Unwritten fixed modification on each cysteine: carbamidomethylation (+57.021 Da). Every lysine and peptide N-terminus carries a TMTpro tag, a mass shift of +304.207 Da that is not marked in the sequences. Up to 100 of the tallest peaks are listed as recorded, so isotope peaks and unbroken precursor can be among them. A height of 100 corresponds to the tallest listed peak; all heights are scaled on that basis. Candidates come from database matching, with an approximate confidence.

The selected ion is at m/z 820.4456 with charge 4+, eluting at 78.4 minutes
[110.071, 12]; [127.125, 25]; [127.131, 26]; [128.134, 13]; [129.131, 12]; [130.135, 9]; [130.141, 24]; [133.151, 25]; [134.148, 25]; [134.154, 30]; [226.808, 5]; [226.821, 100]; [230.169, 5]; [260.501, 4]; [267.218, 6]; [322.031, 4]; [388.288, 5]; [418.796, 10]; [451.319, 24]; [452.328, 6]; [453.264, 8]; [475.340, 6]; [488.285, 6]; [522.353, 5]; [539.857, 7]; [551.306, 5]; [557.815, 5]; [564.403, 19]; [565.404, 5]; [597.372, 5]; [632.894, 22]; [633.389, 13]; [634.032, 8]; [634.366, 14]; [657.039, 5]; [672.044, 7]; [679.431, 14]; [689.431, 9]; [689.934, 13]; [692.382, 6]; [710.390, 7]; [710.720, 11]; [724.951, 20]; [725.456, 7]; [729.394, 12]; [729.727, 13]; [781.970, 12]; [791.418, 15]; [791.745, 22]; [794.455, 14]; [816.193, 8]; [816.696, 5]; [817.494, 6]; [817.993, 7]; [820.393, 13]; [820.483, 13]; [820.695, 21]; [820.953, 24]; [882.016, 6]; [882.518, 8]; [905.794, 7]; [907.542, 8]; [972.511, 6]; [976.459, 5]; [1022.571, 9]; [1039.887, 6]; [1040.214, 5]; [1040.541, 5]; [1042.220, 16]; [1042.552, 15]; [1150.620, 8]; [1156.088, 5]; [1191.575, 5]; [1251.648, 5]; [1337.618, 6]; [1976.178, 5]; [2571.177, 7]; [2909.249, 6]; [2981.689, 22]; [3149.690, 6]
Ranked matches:
- KVLES[+27.9949]AIANAEHNDGADIDDLK - 90%
Modified residues: formylation on S5 | Calculated monoisotopic mass: 3277.7612 Da | Precursor error: -2.4 ppm | Precursor neutral mass: 3277.753 Da
Assigned peaks:
110.071: imm H
127.125: reporter ion
127.131: reporter ion
128.134: reporter ion
129.131: reporter ion
130.135: reporter ion
130.141: reporter ion
133.151: reporter ion
134.148: reporter ion
134.154: reporter ion
418.796: b2 2+
451.319: y1
475.340: b3 2+
539.857: b4 2+
564.403: y2
565.404: y2 isotope
597.372: b5 2+
632.894: b6 2+
634.032: b12 3+
634.366: b12 3+ isotope
672.044: b13 3+
679.431: y3
689.431: b7 2+
689.934: b7 2+ isotope
710.390: b14 3+
710.720: b14 3+ isotope
724.951: b8 2+
725.456: b8 2+ isotope
729.394: b15 3+
729.727: b15 3+ isotope
781.970: b9 2+
791.418: b17 3+
794.455: y4
816.193: precursor-NH3 4+
817.494: b10 2+
817.993: b10 2+ isotope
882.016: b11 2+
882.518: b11 2+ isotope
905.794: b20 3+
907.542: y5
1022.571: y6
1150.620: y8

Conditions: Proteins were digested with trypsin. The experiment used Orbitrap Fusion Lumos as its mass spectrometer.